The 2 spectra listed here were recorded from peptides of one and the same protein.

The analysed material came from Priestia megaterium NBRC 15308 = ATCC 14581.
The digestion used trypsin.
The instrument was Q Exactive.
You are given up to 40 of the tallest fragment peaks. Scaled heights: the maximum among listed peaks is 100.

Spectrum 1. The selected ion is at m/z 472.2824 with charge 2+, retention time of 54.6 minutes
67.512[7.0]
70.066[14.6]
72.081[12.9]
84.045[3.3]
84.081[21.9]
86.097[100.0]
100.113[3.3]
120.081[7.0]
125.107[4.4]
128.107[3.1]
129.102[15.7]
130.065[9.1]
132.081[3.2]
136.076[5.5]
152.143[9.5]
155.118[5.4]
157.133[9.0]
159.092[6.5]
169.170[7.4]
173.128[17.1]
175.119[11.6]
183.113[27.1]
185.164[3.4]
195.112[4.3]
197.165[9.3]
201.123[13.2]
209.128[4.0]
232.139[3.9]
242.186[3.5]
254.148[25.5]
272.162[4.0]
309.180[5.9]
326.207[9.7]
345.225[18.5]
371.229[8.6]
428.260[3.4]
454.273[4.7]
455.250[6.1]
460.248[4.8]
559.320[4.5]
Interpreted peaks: 86.097 is L/I immonium, 183.113 is b2-18, 254.148 is b3-18, 345.225 is y3, 173.128 is a2, 201.123 is b2, 72.081 is V immonium, 175.119 is y1, 371.229 is int(SALV), 460.248 is y4, 559.320 is y5, 272.162 is b3, 232.139 is y2
Sequence: LSALVDIGR, almost certain, 99%

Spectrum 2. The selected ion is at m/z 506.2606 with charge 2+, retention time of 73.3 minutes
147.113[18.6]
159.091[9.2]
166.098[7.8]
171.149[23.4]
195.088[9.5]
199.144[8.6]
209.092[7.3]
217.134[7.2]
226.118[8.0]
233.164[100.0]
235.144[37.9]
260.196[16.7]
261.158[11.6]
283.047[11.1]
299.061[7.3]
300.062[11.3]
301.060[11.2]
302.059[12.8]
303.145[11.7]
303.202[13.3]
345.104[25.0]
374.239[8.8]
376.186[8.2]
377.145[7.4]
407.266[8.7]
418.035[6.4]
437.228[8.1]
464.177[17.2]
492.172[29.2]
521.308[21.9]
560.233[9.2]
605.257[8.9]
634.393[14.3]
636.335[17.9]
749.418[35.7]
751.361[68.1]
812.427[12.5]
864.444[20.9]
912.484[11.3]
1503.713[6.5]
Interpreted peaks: 233.164 is a2, 751.361 is y6, 492.172 is int(DDNF), 345.104 is int(DDN), 521.308 is y4, 864.444 is y7, 147.113 is y1, 636.335 is y5, 260.196 is y2, 261.158 is b2, 605.257 is b5, 407.266 is y3, 376.186 is b3, 377.145 is int(DNF)
Sequence: FLDDNFLK, almost certain, 99%
Likely also present: VYDFLAGVK, 2+, precursor 506.28. Ions: 303.202 is y3, 374.239 is y4, 634.393 is y6, 749.418 is y7, 912.484 is y8

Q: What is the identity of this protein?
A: HMGL-like family protein (BG04_4046, A0A0B6ALK5).

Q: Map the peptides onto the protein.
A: FLDDNFLK (64-71), LSALVDIGR (82-90).

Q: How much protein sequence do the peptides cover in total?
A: The peptides include 17 of the 319 residues of the protein (5%).